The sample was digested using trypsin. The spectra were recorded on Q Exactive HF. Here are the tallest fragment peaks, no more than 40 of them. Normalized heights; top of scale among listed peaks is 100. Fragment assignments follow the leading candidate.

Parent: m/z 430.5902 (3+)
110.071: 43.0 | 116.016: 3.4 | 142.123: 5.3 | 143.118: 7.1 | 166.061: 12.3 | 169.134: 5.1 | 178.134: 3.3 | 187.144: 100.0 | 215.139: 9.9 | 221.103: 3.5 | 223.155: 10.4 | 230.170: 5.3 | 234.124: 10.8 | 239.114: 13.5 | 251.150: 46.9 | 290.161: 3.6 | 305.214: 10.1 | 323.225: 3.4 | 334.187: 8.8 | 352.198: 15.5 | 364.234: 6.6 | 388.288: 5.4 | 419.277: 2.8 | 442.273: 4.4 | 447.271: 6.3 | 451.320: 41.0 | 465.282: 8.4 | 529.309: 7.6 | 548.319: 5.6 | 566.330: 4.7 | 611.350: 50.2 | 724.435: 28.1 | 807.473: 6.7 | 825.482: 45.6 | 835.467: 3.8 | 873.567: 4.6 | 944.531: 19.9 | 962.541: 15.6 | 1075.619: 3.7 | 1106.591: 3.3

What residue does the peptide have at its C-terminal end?
Lysine, K.

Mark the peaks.
110.071 = H immonium | 187.144 = a2 | 215.139 = b2 | 221.103 = int. HT-H2O | 223.155 = int. LH-CO | 239.114 = int. HT | 251.150 = int. LH | 305.214 = whole tag | 334.187 = int. LHT-H2O | 352.198 = int. LHT | 364.234 = int. LLH | 447.271 = b4-H2O | 451.320 = y1 | 465.282 = b4 | 529.309 = y6-H2O^2+ | 548.319 = b5-H2O | 566.330 = b5 | 611.350 = y2 | 724.435 = y3 | 807.473 = y4-H2O | 825.482 = y4 | 944.531 = y5-H2O | 962.541 = y5 | 1075.619 = y6

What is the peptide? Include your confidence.
TLLHTLC(cam)K(tmtpro) (confidence 99%)

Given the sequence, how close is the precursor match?
m/z calculated: 430.5905. Resulting error: -0.8 ppm.

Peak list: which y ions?
y1, y2, y3, y4, y5 and y6.